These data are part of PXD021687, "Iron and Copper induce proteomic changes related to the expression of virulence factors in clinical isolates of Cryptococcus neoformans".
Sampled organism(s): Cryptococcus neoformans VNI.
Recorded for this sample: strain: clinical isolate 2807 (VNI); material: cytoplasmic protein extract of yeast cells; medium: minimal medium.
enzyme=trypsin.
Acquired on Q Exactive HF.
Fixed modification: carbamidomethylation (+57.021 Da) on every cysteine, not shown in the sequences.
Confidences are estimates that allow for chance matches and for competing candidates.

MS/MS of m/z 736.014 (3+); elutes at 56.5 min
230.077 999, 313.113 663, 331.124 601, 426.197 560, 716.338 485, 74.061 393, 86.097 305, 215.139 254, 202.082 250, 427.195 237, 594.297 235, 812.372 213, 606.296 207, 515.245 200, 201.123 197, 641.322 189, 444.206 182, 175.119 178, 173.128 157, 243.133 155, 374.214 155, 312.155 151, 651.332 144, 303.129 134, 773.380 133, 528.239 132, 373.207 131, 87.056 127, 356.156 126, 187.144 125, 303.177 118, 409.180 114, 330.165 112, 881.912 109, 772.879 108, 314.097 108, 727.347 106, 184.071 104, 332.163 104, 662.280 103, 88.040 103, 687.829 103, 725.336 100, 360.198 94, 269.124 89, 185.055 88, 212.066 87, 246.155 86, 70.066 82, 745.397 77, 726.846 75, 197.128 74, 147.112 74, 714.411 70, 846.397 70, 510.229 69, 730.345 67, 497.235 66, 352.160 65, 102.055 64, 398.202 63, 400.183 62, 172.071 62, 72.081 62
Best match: NDTLAM(ox)IGYGSQGHGQSLNAR (prob. 0.99)
Formula: C90H144N30O33S
Bonds covered: 12 of 20
Source protein: Ketol-acid reductoisomerase, mitochondrial (CNAG_05725, J9VP67)
Species: Cryptococcus neoformans
Measured neutral mass: 2205.020 Da
Residues the ladder does not order: N1-D2, G10-H14, G15-L18
Annotated peaks: 74.061 T immonium, 86.097 L/I immonium, 87.056 a1, 88.040 D immonium, 173.128 internal-SL-CO, 175.119 y1, 187.144 internal-TL-CO, 197.128 internal-TL-H2O, 201.123 internal-SL, 202.082 a2, 212.066 b2-H2O, 215.139 internal-TL, 230.077 b2, 246.155 y2, 303.129 a3, 312.155 internal-DTL-H2O, 313.113 b3-H2O, 314.097 b3-NH3, 330.165 internal-DTL, 331.124 b3, 332.163 internal-LAM(ox), 360.198 y3, 426.197 b4-H2O, 444.206 b4, 497.235 b5-H2O, 515.245 b5, 606.296 y12²⁺, 662.280 b6, 687.829 y13²⁺, 716.338 y14²⁺, 745.397 y7, 772.879 y15²⁺, 773.380 y15²⁺ isotope, 846.397 y16²⁺, 881.912 y17²⁺